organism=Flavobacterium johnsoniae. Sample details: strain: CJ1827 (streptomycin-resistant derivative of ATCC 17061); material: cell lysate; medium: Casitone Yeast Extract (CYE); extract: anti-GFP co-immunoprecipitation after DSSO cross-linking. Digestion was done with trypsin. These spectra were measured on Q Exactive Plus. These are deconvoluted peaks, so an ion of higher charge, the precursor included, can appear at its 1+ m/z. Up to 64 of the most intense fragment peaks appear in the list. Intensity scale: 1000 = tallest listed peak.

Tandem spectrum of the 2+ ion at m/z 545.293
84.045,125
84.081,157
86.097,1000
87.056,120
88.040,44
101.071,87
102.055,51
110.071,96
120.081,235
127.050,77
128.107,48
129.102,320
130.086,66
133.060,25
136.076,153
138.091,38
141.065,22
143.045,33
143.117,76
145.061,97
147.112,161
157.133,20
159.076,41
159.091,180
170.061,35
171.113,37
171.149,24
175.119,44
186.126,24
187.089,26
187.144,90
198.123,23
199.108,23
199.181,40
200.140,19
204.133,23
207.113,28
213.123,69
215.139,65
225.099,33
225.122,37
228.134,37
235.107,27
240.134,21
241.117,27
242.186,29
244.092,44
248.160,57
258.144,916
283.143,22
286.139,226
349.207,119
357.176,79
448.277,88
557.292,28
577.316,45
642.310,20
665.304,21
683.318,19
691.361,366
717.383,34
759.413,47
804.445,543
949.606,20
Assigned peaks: 147.112 (y1 +K), 248.160 (y2 +T), 349.207 (y3 +T), 448.277 (y4 +V), 577.316 (y5 +E), 691.361 (y6 +N), 804.445 (y7 +L), 286.139 (b2 +D[Carbamidomethyl]L), 642.310 (b5 +LNE), 129.102 (y1-H2O), 130.086 (y1-NH3), 145.061 (a1), 258.144 (a2), 200.140 (int. LN-CO), 228.134 (int. LN), 244.092 (int. NE), 357.176 (int. LNE), 84.045 (imm E-H2O), 84.081 (imm K-NH3), 86.097 (imm L/I), 87.056 (imm N), 102.055 (imm E)
Candidates:
1) D[Carbamidomethyl]LLNEVTTK (0.45)
2) [Carbamidomethyl]-DLLNEVTTK (0.25)
Observed mass: 1088.571 Da